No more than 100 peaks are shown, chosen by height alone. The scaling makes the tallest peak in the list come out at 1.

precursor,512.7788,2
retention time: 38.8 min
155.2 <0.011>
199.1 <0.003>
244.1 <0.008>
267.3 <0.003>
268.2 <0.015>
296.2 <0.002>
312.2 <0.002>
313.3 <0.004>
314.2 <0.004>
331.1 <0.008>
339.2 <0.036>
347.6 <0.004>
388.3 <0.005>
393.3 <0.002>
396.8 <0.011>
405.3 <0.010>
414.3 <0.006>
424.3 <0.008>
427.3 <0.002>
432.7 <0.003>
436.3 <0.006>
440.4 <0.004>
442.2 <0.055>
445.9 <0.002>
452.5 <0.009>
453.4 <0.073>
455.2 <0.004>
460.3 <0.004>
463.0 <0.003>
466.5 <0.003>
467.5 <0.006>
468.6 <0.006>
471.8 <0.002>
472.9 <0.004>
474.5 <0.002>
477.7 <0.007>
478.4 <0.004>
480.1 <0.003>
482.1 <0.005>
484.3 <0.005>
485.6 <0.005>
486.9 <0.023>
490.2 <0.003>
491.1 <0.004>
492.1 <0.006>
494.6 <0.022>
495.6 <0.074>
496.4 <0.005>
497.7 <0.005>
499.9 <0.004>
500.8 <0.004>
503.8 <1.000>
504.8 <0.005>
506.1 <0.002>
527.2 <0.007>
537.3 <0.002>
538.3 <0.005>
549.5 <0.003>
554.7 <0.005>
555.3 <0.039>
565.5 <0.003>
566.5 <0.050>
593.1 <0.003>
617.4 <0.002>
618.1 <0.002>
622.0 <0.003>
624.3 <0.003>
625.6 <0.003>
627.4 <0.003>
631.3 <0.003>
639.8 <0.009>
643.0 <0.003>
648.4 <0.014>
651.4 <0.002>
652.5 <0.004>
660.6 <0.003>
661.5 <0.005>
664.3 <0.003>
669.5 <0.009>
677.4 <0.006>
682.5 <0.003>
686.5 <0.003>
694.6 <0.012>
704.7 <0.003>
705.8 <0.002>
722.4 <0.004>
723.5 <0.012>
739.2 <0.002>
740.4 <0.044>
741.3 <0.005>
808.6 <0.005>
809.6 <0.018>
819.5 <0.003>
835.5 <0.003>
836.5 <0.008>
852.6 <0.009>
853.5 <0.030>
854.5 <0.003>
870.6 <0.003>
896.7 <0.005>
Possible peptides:
1. QSDQLNALK(+8) (0.99)
Chemical formula: C36[13C]6H73N11[15N]2O16
Monoisotopic mass: 1023.5440 Da
Error: -1.0 ppm
Cleavages seen: 3 of 8
Protein match: Uncharacterized protein (NWMN_2048, A0A0H3KI18)
Location: 33-41
Organism: Staphylococcus aureus
Neutral mass: 1023.543 Da
Ions assigned: 339.2 y3, 442.2 b4-NH3, 453.4 y4, 503.8 precursor-H2O++, 555.3 b5-NH3, 566.5 y5, 740.4 b7-NH3, 741.3 b7-NH3 M+1, 853.5 b8-NH3, 854.5 b8-NH3 M+1

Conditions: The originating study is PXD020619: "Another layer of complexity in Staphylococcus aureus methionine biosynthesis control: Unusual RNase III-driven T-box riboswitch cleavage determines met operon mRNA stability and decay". The sample originates from Staphylococcus aureus subsp. aureus str. Newman. The digest was prepared with trypsin. Fragment ions were generated by CID. Fragments were measured at unit resolution, so match them within 0.5 m/z.